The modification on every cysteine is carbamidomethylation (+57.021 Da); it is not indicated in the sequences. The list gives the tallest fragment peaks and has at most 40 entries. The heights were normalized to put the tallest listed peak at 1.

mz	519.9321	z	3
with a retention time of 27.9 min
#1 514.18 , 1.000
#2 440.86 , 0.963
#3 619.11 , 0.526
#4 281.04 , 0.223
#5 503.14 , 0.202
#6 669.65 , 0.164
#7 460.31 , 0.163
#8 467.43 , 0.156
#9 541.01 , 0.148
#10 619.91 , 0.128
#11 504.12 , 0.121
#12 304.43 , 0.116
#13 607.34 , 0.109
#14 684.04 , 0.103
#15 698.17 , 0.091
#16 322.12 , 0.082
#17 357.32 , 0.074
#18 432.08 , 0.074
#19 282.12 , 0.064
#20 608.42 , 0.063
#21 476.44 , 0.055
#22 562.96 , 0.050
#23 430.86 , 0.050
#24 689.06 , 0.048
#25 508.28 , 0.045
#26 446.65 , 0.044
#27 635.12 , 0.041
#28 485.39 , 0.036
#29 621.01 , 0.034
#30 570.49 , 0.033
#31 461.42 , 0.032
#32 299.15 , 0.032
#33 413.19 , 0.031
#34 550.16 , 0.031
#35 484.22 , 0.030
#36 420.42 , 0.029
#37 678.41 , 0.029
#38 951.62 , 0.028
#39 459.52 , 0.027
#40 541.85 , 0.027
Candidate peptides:
- YGTPPHGGLAFGLDR, probability 99%
Mods: none
Formula: C71H104N20O20
Error: +0.6 ppm
Bond coverage: 7 of 14
Taxon: Eubacterium limosum
Residues whose order the peaks leave open: P5-L9, G12-R15
Fragment matches:
#1 514.18 , 1.000 prec-H2O³⁺
#2 440.86 , 0.963 b9²⁺
#3 619.11 , 0.526 y12²⁺
#4 281.04 , 0.223 ?
#5 503.14 , 0.202 ?
#6 669.65 , 0.164 y13²⁺
#7 460.31 , 0.163 y4
#8 467.43 , 0.156 b10-H2O²⁺
#9 541.01 , 0.148 b11-H2O²⁺
#10 619.91 , 0.128 ?
#11 504.12 , 0.121 ?
#12 304.43 , 0.116 y5²⁺
#13 607.34 , 0.109 y5
#14 684.04 , 0.103 ?
#15 698.17 , 0.091 y14²⁺
#16 322.12 , 0.082 b3
#17 357.32 , 0.074 ?
#18 432.08 , 0.074 ?
#19 282.12 , 0.064 ?
#20 608.42 , 0.063 ?
#21 476.44 , 0.055 b10²⁺
#22 562.96 , 0.050 ?
#23 430.86 , 0.050 ?
#24 689.06 , 0.048 ?
#25 508.28 , 0.045 ?
#26 446.65 , 0.044 ?
#27 635.12 , 0.041 ?
#28 485.39 , 0.036 ?
#29 621.01 , 0.034 ?
#30 570.49 , 0.033 y11²⁺
#31 461.42 , 0.032 y4 13C
#32 299.15 , 0.032 ?
#33 413.19 , 0.031 ?
#34 550.16 , 0.031 ?
#35 484.22 , 0.030 ?
#36 420.42 , 0.029 ?
#37 678.41 , 0.029 y6
#38 951.62 , 0.028 b10
#39 459.52 , 0.027 ?
#40 541.85 , 0.027 ?

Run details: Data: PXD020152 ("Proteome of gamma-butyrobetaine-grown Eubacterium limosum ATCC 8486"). Sample species: Eubacterium limosum. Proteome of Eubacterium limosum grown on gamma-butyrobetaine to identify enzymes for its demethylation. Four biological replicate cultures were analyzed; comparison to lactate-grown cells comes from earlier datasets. The sample: strain: ATCC 8486; genome: CP019962.1; material: cells; treatment: gamma-butyrobetaine as growth substrate; dose: 50 mM; medium: defined anaerobic low salt medium. Protein cleavage by trypsin. Instrument of acquisition: Orbitrap Fusion. MS2 resolution: low (0.5 m/z tolerance).